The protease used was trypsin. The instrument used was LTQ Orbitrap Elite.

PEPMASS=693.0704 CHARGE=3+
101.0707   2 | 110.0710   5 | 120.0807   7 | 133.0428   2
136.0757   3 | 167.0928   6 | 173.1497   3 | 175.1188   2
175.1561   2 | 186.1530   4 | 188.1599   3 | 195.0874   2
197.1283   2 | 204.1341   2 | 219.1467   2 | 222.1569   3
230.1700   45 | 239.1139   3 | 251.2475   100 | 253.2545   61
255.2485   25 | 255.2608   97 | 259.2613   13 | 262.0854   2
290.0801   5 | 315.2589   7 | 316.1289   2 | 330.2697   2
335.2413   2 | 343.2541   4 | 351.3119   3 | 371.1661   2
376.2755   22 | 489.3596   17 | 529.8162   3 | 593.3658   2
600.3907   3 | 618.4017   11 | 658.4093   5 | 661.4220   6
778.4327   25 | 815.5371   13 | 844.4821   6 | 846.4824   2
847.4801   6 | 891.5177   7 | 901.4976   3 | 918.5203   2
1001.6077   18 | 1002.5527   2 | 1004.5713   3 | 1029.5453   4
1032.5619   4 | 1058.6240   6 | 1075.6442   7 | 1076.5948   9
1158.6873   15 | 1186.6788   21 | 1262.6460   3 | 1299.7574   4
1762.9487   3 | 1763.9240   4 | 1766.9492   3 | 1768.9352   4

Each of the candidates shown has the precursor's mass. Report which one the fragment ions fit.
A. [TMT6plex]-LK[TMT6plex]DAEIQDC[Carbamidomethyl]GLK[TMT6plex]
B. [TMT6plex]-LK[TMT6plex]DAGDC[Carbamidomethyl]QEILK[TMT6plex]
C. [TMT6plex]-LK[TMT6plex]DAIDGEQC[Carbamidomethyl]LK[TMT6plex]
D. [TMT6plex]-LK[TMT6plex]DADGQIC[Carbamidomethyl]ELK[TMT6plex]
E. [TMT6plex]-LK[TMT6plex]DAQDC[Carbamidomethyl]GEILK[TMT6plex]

Best fit: D
Count of matched b and y ions: 5 for A, 7 for B, 5 for C, 13 for D and 5 for E.

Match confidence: near certain
Identified fragments:
376.2755  y1 +K[TMT6plex]
489.3596  y2 +L
618.4017  y3 +E
778.4327  y4 +C[Carbamidomethyl]
891.5177  y5 +I
1076.5948  y7 +GQ
343.2541  b1 +[TMT6plex]-L
815.5371  b3 +K[TMT6plex]D
1001.6077  b5 +AD
1058.6240  b6 +G
529.8162  b6(2+)
1186.6788  b7 +Q
1299.7574  b8 +I
600.3907  y3-18
1002.5527  y6-17
315.2589  a1
1158.6873  a7
101.0707  Q immonium
133.0428  C(cam) immonium
230.1700  whole tag